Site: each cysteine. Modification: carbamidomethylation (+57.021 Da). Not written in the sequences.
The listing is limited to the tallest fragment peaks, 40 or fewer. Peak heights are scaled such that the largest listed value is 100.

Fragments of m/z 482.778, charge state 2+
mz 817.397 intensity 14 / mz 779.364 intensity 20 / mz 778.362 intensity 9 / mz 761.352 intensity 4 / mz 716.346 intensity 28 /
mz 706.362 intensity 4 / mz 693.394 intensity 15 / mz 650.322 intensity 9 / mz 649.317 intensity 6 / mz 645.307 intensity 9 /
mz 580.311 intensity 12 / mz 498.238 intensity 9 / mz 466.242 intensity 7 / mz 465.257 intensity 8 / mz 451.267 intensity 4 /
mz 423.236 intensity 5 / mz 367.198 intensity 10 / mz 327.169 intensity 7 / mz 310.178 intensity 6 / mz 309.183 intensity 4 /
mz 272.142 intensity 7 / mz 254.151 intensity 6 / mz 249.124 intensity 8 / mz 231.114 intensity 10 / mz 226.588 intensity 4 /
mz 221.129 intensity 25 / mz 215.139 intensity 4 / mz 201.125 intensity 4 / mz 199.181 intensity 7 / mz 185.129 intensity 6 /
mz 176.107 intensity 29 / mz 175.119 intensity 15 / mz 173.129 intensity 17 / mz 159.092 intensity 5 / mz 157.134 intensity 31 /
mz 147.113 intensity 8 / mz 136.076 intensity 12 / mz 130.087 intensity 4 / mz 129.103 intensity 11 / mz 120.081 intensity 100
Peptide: GTIIEIYR (confidence 0.90)
Monoisotopic mass: 963.5389 Da
Explained intensity: 13%
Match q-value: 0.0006
Observed mass: 963.541 Da
Marked peaks:
175.119 → y1
693.394 → y5
580.311 → y4
136.076 → imm. Y
254.151 → b3-H2O
451.267 → y3
Probable second peptide in the scan: FTAFMGYK (2+, m/z 482.73): y1 147.113, b2 249.124, y2 310.178, y3 367.198, y4 498.238, y5 645.307, y6 716.346, y7 817.397

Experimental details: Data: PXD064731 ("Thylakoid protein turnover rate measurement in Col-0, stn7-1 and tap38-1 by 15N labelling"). In terms of species, the sample is from Arabidopsis thaliana. Experimental condition: strain: Col-0; genotype: wild type; treatment: 15N metabolic labelling. The digest was prepared with trypsin. Instrument used: Orbitrap Exploris 240. Fragmentation used: HCD.